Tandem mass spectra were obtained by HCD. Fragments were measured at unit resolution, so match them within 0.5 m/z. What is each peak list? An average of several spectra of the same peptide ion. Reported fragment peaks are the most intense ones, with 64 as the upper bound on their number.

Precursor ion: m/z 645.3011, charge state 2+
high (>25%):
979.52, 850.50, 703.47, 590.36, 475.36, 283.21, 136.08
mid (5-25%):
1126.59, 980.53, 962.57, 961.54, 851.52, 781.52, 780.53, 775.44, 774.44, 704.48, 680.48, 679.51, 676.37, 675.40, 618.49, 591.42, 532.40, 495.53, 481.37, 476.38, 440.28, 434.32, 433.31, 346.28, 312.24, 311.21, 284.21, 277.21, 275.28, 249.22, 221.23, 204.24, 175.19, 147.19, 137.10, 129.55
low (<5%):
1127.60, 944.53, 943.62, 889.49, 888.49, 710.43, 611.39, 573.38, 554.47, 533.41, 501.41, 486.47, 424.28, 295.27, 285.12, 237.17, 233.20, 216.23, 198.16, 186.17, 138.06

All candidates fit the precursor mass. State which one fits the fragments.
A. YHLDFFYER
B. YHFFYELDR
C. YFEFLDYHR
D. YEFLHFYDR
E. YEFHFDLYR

Choice C (YFEFLDYHR).

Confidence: 0.99
Labelled peaks: y1 (175.19); y2 (312.24); y3 (475.36); y4 (590.36); y5 (703.47); y6 (850.50); y7 (979.52); y8 (1126.59); b2 (311.21); b3 (440.28); y2-17 (295.27); y4-17 (573.38); y7-18 (961.54); a2 (283.21); y3 iso1 (476.38); y4 iso1 (591.42); y5 iso1 (704.48); y6 iso1 (851.52); y7 iso1 (980.53); y8 iso1 (1127.60)